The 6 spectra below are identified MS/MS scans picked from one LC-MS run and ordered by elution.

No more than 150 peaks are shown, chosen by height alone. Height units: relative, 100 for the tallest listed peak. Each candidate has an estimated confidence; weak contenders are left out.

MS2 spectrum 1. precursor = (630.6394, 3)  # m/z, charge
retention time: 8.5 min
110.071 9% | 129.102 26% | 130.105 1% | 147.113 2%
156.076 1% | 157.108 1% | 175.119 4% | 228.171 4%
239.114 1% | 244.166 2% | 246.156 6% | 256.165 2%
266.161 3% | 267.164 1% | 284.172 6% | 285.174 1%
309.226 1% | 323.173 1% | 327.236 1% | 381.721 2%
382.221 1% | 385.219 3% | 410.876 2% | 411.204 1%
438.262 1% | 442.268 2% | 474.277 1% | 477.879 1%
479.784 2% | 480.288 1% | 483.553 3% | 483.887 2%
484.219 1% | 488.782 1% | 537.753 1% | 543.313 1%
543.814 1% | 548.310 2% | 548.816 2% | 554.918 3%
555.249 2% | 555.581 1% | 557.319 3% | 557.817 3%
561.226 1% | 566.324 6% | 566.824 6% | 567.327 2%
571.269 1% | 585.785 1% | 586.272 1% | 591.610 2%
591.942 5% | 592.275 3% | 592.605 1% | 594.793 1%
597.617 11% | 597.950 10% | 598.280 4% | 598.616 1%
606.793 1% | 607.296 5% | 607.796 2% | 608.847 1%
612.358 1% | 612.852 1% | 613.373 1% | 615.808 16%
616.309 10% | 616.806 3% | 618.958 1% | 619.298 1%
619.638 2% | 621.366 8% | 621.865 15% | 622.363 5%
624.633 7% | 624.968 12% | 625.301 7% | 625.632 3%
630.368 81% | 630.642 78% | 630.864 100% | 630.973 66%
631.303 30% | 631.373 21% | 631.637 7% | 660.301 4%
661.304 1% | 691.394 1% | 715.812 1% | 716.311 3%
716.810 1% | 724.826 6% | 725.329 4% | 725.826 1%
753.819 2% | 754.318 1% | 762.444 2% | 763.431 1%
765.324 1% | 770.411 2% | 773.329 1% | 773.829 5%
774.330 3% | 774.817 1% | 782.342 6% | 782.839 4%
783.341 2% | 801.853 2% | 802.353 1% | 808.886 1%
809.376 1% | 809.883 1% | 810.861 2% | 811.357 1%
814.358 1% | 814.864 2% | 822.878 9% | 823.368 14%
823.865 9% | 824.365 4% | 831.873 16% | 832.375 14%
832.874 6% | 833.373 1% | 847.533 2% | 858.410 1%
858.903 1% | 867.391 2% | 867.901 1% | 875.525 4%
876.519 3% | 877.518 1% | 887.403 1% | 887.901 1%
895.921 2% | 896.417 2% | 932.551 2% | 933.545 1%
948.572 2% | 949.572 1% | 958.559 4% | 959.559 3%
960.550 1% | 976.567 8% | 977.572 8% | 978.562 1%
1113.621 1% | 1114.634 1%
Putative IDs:
* VKVDCDHYRERNEAR, 0.99
Peaks accounted for:
| m/z | ion |
|---|---|
| 110.071 | immonium H |
| 157.108 | y1-18 |
| 175.119 | y1 |
| 228.171 | b2 |
| 246.156 | y2 |
| 309.226 | b3-18 |
| 323.173 | y5(2+) |
| 327.236 | b3 |
| 442.268 | b4 |
| 554.918 | y13(3+) |
| 555.249 | y13(3+)+i |
| 555.581 | y13(3+)+2i |
| 586.272 | int(HYRE) |
| 597.617 | y14(3+) |
| 597.950 | y14(3+)+i |
| 598.280 | y14(3+)+2i |
| 598.616 | y14(3+)+3i |
| 607.296 | y9-17(2+) |
| 607.796 | y9-17(2+)+i |
| 615.808 | y9(2+) |
| 616.309 | y9(2+)+i |
| 616.806 | y9(2+)+2i |
| 624.633 | precursor-18(3+) |
| 624.968 | precursor-17(3+) |
| 625.301 | precursor-17(3+)+i |
| 625.632 | precursor-17(3+)+2i |
| 630.642 | precursor(3+) |
| 630.973 | precursor(3+)+i |
| 631.303 | precursor(3+)+2i |
| 631.637 | precursor(3+)+3i |
| 660.301 | b6 |
| 661.304 | b6+i |
| 716.311 | y11-17(2+) |
| 716.810 | y11-17(2+)+i |
| 724.826 | y11(2+) |
| 725.329 | y11(2+)+i |
| 725.826 | y11(2+)+2i |
| 773.329 | y12-18(2+) |
| 773.829 | y12-17(2+) |
| 774.330 | y12-17(2+)+i |
| 782.342 | y12(2+) |
| 782.839 | y12(2+)+i |
| 783.341 | y12(2+)+2i |
| 822.878 | b13(2+) |
| 823.368 | y13-17(2+) |
| 823.865 | y13-17(2+)+i |
| 824.365 | y13-17(2+)+2i |
| 831.873 | y13(2+) |
| 832.375 | y13(2+)+i |
| 832.874 | y13(2+)+2i |
| 833.373 | y13(2+)+3i |
| 887.403 | y14-17(2+) |
| 887.901 | y14-17(2+)+i |
| 895.921 | y14(2+) |
| 896.417 | y14(2+)+i |

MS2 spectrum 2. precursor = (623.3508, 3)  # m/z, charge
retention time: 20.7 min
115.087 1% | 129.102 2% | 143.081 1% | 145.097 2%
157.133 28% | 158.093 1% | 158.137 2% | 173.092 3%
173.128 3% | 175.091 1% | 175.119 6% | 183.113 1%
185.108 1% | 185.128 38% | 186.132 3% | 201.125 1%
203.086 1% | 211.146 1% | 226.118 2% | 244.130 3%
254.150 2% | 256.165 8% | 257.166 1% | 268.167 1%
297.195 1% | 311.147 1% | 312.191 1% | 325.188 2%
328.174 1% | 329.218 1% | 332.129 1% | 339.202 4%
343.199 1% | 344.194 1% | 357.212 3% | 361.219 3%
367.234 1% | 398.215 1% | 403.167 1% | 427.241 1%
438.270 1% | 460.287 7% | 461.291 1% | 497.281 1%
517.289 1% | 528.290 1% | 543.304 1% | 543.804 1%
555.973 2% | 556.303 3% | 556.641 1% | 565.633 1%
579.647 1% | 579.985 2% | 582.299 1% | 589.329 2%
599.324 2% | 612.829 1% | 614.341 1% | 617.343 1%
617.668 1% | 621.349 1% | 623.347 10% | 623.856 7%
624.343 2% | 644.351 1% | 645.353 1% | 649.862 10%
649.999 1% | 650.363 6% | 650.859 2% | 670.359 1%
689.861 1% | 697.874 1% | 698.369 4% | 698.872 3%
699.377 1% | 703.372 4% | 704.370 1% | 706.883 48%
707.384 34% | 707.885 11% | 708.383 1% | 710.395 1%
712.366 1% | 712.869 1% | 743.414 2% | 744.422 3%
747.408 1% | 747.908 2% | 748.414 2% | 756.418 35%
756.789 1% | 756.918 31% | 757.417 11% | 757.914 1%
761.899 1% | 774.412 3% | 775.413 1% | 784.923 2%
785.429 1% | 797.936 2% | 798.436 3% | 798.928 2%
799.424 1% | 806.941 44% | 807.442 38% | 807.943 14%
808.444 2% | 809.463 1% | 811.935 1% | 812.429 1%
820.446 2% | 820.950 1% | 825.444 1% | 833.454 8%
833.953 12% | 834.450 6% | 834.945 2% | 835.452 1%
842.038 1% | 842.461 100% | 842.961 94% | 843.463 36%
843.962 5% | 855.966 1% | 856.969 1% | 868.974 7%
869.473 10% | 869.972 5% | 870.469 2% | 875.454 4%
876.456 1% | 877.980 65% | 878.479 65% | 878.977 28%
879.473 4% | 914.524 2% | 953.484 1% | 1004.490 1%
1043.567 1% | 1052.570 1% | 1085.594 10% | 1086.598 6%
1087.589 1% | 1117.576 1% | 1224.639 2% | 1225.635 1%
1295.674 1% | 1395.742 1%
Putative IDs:
* IAATVNGRPITANEVSVR, 0.99
Peaks accounted for:
| m/z | ion |
|---|---|
| 115.087 | int(AA-28) |
| 143.081 | int(AA) |
| 145.097 | int(AT-28) |
| 157.133 | a2 |
| 158.093 | y1-17 |
| 158.137 | a2+i |
| 173.092 | int(AT) |
| 173.128 | int(TV-28) |
| 175.119 | y1 |
| 183.113 | int(TV-18) |
| 185.128 | b2 |
| 186.132 | b2+i |
| 201.125 | int(TV) |
| 211.146 | int(PI) |
| 226.118 | int(AAT-18) |
| 244.130 | int(AAT) |
| 256.165 | b3 |
| 257.166 | b3+i |
| 312.191 | int(PIT) |
| 328.174 | int(NGR) |
| 329.218 | a4 |
| 339.202 | b4-18 |
| 343.199 | int(AATV) |
| 344.194 | y3-17 |
| 357.212 | b4 |
| 361.219 | y3 |
| 427.241 | int(VNGR) |
| 438.270 | b5-18 |
| 460.287 | y4 |
| 461.291 | y4+i |
| 543.304 | y10(2+) |
| 543.804 | y10(2+)+i |
| 589.329 | y5 |
| 617.343 | precursor-18(3+) |
| 617.668 | precursor-17(3+) |
| 621.349 | y11(2+) |
| 623.347 | precursor(3+) |
| 649.862 | y12(2+) |
| 650.363 | y12(2+)+i |
| 650.859 | y12(2+)+2i |
| 697.874 | y13-18(2+) |
| 698.369 | y13-17(2+) |
| 698.872 | y13-17(2+)+i |
| 699.377 | y13-17(2+)+2i |
| 703.372 | y6 |
| 704.370 | y6+i |
| 706.883 | y13(2+) |
| 707.384 | y13(2+)+i |
| 707.885 | y13(2+)+2i |
| 708.383 | y13(2+)+3i |
| 747.408 | y14-18(2+) |
| 747.908 | y14-17(2+) |
| 748.414 | y14-17(2+)+i |
| 756.418 | y14(2+) |
| 756.918 | y14(2+)+i |
| 757.417 | y14(2+)+2i |
| 757.914 | y14(2+)+3i |
| 774.412 | y7 |
| 775.413 | y7+i |
| 797.936 | b16(2+) |
| 798.436 | b16(2+)+i |
| 806.941 | y15(2+) |
| 807.442 | y15(2+)+i |
| 807.943 | y15(2+)+2i |
| 808.444 | y15(2+)+3i |
| 833.454 | y16-18(2+) |
| 833.953 | y16-17(2+) |
| 834.450 | y16-17(2+)+i |
| 834.945 | y16-17(2+)+2i |
| 835.452 | y16-17(2+)+3i |
| 842.461 | y16(2+) |
| 842.961 | y16(2+)+i |
| 843.463 | y16(2+)+2i |
| 843.962 | y16(2+)+3i |
| 868.974 | y17-18(2+) |
| 869.473 | y17-17(2+) |
| 869.972 | y17-17(2+)+i |
| 870.469 | y17-17(2+)+2i |
| 875.454 | y8 |
| 876.456 | y8+i |
| 877.980 | y17(2+) |
| 878.479 | y17(2+)+i |
| 878.977 | y17(2+)+2i |
| 879.473 | y17(2+)+3i |
| 1085.594 | y10 |
| 1086.598 | y10+i |
| 1395.742 | y13-17 |

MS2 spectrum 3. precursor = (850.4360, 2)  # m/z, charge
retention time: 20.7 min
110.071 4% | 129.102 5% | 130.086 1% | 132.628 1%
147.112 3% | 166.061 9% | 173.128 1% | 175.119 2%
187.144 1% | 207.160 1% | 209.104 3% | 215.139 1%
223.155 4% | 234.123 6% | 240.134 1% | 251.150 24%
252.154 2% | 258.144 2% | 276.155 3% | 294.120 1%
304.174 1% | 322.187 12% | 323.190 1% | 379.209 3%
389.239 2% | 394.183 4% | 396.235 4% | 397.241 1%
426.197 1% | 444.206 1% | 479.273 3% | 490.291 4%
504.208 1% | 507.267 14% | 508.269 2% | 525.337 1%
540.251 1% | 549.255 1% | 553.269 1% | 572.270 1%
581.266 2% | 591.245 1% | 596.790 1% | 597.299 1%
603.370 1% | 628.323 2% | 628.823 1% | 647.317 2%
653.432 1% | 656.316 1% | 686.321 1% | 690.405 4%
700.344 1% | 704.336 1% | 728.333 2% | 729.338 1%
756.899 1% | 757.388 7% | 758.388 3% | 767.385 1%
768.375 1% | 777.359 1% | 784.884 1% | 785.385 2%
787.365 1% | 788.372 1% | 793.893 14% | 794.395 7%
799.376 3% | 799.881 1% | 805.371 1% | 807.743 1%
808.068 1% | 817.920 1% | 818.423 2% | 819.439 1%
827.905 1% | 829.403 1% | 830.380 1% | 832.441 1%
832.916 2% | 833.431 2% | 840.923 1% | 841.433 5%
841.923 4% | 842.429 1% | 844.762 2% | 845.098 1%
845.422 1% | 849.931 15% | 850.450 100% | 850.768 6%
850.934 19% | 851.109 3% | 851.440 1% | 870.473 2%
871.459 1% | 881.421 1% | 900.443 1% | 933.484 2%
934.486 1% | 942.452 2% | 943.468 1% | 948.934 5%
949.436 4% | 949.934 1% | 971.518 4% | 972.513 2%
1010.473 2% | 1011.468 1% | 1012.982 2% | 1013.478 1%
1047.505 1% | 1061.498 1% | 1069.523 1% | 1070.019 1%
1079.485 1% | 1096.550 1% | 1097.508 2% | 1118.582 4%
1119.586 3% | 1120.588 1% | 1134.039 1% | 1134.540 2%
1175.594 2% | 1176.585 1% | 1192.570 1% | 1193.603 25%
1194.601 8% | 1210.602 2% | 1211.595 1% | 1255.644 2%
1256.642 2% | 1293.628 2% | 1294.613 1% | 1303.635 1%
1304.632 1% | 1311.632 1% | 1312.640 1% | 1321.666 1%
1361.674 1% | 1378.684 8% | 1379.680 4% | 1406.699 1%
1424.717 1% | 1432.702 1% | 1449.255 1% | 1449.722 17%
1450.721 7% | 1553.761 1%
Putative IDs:
* IHAGQPYNESLTLEK, 0.99
Peaks accounted for:
| m/z | ion |
|---|---|
| 110.071 | immonium H |
| 129.102 | y1-18 |
| 130.086 | y1-17 |
| 147.112 | y1 |
| 187.144 | int(LT-28) |
| 209.104 | int(HA) |
| 215.139 | int(LT) |
| 223.155 | a2 |
| 251.150 | b2 |
| 252.154 | b2+i |
| 258.144 | y2-18 |
| 276.155 | y2 |
| 304.174 | b3-18 |
| 322.187 | b3 |
| 323.190 | b3+i |
| 379.209 | b4 |
| 389.239 | y3 |
| 394.183 | int(HAGQ) |
| 444.206 | int(NESL) |
| 479.273 | a5 |
| 490.291 | y4 |
| 504.208 | int(PYNE) |
| 507.267 | b5 |
| 508.269 | b5+i |
| 540.251 | b10-18(2+) |
| 549.255 | b10(2+) |
| 591.245 | int(PYNES) |
| 596.790 | b11-18(2+) |
| 597.299 | y10(2+) |
| 603.370 | y5 |
| 647.317 | b12-18(2+) |
| 656.316 | b12(2+) |
| 690.405 | y6 |
| 767.385 | b7 |
| 768.375 | b14-18(2+) |
| 784.884 | y14-18(2+) |
| 785.385 | y14-17(2+) |
| 793.893 | y14(2+) |
| 794.395 | y14(2+)+i |
| 819.439 | y7 |
| 841.433 | precursor-18(2+) |
| 841.923 | precursor-17(2+) |
| 842.429 | precursor-17(2+)+i |
| 881.421 | b8 |
| 933.484 | y8 |
| 934.486 | y8+i |
| 1010.473 | b9 |
| 1011.468 | b9+i |
| 1079.485 | b10-18 |
| 1096.550 | y9 |
| 1097.508 | b10 |
| 1175.594 | y10-18 |
| 1192.570 | b11-18 |
| 1193.603 | y10 |
| 1194.601 | y10+i |
| 1210.602 | b11 |
| 1211.595 | b11+i |
| 1293.628 | b12-18 |
| 1294.613 | b12-17 |
| 1303.635 | y11-18 |
| 1304.632 | y11-17 |
| 1311.632 | b12 |
| 1312.640 | b12+i |
| 1321.666 | y11 |
| 1361.674 | y12-17 |
| 1378.684 | y12 |
| 1379.680 | y12+i |
| 1406.699 | b13-18 |
| 1424.717 | b13 |
| 1432.702 | y13-17 |
| 1449.722 | y13 |
| 1450.721 | y13+i |
| 1553.761 | b14 |

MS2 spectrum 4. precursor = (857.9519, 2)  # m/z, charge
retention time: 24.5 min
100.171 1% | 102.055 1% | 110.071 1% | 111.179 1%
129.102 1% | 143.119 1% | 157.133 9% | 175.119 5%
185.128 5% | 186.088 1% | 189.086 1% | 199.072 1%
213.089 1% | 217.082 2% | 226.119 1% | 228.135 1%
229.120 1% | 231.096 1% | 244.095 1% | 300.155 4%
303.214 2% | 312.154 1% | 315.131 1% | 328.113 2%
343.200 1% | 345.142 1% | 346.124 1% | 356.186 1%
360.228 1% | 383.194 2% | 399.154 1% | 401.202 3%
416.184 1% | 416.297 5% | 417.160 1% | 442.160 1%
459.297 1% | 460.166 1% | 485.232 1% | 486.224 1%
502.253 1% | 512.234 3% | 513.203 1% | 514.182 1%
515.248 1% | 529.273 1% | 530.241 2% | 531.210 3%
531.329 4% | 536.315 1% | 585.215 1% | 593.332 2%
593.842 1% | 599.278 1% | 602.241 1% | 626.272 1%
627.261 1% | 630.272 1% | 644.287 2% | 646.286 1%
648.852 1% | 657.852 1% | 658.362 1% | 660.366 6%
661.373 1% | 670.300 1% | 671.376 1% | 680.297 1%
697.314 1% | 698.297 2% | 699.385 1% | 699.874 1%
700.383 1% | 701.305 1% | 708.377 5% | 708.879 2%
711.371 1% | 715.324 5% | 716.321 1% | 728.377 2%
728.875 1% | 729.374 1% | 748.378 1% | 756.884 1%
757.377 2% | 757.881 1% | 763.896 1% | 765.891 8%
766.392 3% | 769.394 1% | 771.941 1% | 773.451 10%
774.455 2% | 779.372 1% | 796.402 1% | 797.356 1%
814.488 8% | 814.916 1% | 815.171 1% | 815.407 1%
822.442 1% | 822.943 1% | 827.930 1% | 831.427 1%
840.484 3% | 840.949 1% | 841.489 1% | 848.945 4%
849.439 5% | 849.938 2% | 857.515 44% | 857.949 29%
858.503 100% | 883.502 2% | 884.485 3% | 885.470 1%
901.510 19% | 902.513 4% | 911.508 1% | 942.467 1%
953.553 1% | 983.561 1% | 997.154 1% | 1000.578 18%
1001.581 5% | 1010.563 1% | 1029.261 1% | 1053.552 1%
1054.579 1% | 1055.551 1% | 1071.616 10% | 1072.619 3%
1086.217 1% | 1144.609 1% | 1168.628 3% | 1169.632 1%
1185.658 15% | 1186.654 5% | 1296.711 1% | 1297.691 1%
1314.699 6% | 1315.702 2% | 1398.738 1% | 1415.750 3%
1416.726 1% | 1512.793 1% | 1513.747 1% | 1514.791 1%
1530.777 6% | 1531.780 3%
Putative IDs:
* AIDTENAVQLEDLKR, 0.99
Peaks accounted for:
| m/z | ion |
|---|---|
| 102.055 | immonium E |
| 157.133 | a2 |
| 175.119 | y1 |
| 185.128 | b2 |
| 186.088 | int(NA) |
| 189.086 | int(DT-28) |
| 199.072 | int(DT-18) |
| 213.089 | int(TE-18) |
| 217.082 | int(DT) |
| 228.135 | int(VQ) |
| 229.120 | int(ID) |
| 231.096 | int(TE) |
| 244.095 | int(EN) |
| 300.155 | b3 |
| 303.214 | y2 |
| 315.131 | int(ENA) |
| 328.113 | int(DTE-18) |
| 345.142 | int(TEN) |
| 346.124 | int(DTE) |
| 383.194 | b4-18 |
| 401.202 | b4 |
| 416.297 | y3 |
| 460.166 | int(DTEN) |
| 502.253 | a5 |
| 512.234 | b5-18 |
| 530.241 | b5 |
| 531.329 | y4 |
| 536.315 | y9(2+) |
| 593.332 | y10(2+) |
| 626.272 | b6-18 |
| 627.261 | b6-17 |
| 644.287 | b6 |
| 648.852 | y11-18(2+) |
| 657.852 | y11(2+) |
| 660.366 | y5 |
| 661.373 | y5+i |
| 697.314 | b7-18 |
| 698.297 | b7-17 |
| 708.377 | y12(2+) |
| 708.879 | y12(2+)+i |
| 715.324 | b7 |
| 716.321 | b7+i |
| 756.884 | y13-18(2+) |
| 757.377 | y13-17(2+) |
| 757.881 | y13-17(2+)+i |
| 765.891 | y13(2+) |
| 766.392 | y13(2+)+i |
| 773.451 | y6 |
| 774.455 | y6+i |
| 848.945 | precursor-18(2+) |
| 849.439 | precursor-17(2+) |
| 849.938 | precursor-17(2+)+i |
| 857.949 | precursor(2+) |
| 883.502 | y7-18 |
| 884.485 | y7-17 |
| 901.510 | y7 |
| 902.513 | y7+i |
| 1000.578 | y8 |
| 1001.581 | y8+i |
| 1054.579 | y9-17 |
| 1071.616 | y9 |
| 1072.619 | y9+i |
| 1168.628 | y10-17 |
| 1169.632 | y10-17+i |
| 1185.658 | y10 |
| 1186.654 | y10+i |
| 1314.699 | y11 |
| 1315.702 | y11+i |
| 1415.750 | y12 |
| 1513.747 | y13-17 |
| 1530.777 | y13 |
| 1531.780 | y13+i |

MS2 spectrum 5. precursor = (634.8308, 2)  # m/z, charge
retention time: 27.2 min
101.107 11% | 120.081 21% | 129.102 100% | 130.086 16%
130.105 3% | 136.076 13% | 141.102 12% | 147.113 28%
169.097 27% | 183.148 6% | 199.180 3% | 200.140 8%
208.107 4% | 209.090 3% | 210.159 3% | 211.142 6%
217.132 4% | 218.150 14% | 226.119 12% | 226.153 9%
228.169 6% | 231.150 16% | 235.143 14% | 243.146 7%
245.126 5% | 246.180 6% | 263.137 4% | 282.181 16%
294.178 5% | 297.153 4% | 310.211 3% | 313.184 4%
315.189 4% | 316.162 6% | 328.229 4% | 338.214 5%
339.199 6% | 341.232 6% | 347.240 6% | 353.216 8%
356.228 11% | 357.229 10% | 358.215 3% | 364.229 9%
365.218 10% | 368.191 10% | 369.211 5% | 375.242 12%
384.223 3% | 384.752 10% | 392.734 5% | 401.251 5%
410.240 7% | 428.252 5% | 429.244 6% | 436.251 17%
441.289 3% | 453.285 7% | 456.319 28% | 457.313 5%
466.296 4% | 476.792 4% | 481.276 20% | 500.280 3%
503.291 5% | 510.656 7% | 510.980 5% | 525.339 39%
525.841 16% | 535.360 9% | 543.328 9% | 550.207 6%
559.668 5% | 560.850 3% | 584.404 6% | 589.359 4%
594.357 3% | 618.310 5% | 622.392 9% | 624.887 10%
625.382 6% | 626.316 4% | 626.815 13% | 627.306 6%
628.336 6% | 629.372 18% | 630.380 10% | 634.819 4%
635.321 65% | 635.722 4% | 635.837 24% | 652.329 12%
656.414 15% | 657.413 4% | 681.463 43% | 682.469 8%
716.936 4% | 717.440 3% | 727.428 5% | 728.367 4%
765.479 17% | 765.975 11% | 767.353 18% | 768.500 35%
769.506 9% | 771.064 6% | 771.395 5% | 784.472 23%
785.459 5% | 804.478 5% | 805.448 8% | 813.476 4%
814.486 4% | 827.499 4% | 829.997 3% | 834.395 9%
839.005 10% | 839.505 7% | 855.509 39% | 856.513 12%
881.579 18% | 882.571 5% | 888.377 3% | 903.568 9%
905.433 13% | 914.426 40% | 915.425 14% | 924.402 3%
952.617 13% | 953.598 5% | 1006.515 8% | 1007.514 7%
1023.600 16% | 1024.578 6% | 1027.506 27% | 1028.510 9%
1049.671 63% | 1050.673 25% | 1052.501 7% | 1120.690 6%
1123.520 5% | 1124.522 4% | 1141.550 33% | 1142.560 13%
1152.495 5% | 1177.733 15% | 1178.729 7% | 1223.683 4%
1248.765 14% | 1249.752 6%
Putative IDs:
* YVNSPETAIFK, 0.90
Peaks accounted for:
| m/z | ion |
|---|---|
| 101.107 | immonium K |
| 120.081 | immonium F |
| 129.102 | y1-18 |
| 130.086 | y1-17 |
| 130.105 | y1-18+i |
| 136.076 | immonium Y |
| 147.113 | y1 |
| 235.143 | a2 |
| 245.126 | b2-18 |
| 263.137 | b2 |
| 294.178 | y2 |
| 626.316 | precursor-17(2+) |
| 805.448 | y7 |
| 1006.515 | y9 |
| 1007.514 | y9+i |
Likely co-fragmented peptide: KVFPAIAGAPALSPKPLVK, charge 3, m/z 635.40; its peaks: b2 228.169, y2 246.180, b3 375.242, y4 456.319, b5 543.328, b6 656.414, y6 681.463, y7 768.500, b8 784.472, b9 855.509, y8 881.579, y9 952.617, b11 1023.600, y10 1049.671, y12 1177.733, y13 1248.765

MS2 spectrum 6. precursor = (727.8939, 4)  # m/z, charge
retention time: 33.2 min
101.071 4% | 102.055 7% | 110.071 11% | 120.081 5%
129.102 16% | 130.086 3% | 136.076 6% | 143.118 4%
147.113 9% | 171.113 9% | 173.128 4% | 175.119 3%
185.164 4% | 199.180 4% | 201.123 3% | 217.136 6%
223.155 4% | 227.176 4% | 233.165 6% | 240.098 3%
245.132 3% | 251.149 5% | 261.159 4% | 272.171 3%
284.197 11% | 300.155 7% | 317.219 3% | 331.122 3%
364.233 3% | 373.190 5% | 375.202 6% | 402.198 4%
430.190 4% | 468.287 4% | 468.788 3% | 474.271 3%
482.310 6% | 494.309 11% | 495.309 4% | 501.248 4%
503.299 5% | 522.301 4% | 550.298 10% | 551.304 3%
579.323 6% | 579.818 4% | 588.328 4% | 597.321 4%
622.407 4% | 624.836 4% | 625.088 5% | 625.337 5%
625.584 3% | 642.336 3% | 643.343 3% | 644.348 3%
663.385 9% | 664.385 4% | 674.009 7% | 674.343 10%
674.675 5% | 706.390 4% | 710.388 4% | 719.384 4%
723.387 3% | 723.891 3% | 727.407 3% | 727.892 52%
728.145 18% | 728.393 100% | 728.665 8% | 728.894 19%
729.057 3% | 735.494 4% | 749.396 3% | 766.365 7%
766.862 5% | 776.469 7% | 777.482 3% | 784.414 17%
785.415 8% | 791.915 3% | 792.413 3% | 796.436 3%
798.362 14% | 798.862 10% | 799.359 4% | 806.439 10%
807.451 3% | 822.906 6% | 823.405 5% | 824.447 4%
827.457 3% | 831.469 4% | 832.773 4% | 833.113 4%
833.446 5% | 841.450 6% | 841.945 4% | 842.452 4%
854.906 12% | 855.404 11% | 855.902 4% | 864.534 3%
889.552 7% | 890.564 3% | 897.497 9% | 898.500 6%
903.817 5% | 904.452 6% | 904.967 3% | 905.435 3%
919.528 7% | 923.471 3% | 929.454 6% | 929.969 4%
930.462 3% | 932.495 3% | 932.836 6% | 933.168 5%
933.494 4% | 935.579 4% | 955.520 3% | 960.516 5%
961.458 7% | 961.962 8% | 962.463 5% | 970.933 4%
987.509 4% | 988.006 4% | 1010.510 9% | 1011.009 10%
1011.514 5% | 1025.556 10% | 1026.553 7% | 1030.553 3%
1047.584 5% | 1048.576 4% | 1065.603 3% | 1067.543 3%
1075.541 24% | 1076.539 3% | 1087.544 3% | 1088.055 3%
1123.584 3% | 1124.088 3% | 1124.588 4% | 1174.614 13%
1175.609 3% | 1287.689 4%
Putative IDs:
* ADIIHILLPDESHGAVYEAEIKPHLK, 0.99
Peaks accounted for:
| m/z | ion |
|---|---|
| 102.055 | immonium E |
| 110.071 | immonium H |
| 129.102 | y1-18 |
| 130.086 | y1-17 |
| 136.076 | immonium Y |
| 147.113 | y1 |
| 300.155 | b3 |
| 364.233 | int(IIH) |
| 468.287 | y8(2+) |
| 468.788 | y8(2+)+i |
| 494.309 | y4 |
| 495.309 | y4+i |
| 522.301 | a5 |
| 550.298 | b5 |
| 551.304 | b5+i |
| 622.407 | y5 |
| 663.385 | b6 |
| 664.385 | b6+i |
| 674.009 | y18(3+) |
| 674.343 | y18(3+)+i |
| 674.675 | y18(3+)+2i |
| 719.384 | y13-17(2+) |
| 723.387 | precursor-18(4+) |
| 727.892 | precursor(4+) |
| 728.145 | precursor(4+)+i |
| 735.494 | y6 |
| 749.396 | y20(3+) |
| 776.469 | b7 |
| 791.915 | b15(2+) |
| 792.413 | b15(2+)+i |
| 796.436 | y14(2+) |
| 832.773 | y22(3+) |
| 833.113 | y22(3+)+i |
| 833.446 | y22(3+)+2i |
| 841.450 | b16(2+) |
| 841.945 | b16(2+)+i |
| 842.452 | b16(2+)+2i |
| 864.534 | y7 |
| 889.552 | b8 |
| 935.579 | y8 |
| 987.509 | b18(2+) |
| 988.006 | b18(2+)+i |
| 1010.510 | y18(2+) |
| 1011.009 | y18(2+)+i |
| 1011.514 | y18(2+)+2i |
| 1047.584 | y9-17 |
| 1087.544 | b20(2+) |
| 1088.055 | b20(2+)+i |
| 1123.584 | y20(2+) |
| 1124.088 | y20(2+)+i |
| 1124.588 | y20(2+)+2i |

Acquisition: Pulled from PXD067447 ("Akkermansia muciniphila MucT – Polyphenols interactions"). Source species: Akkermansia muciniphila ATCC BAA-835. Conditions of this sample: strain: MucT (ATCC BAA-835); material: cells; medium: basal medium; treatment: vehicle control; time: 21 h. The protein sample was treated with trypsin for digestion. Data were collected with HCD fragmentation on Orbitrap Exploris 480.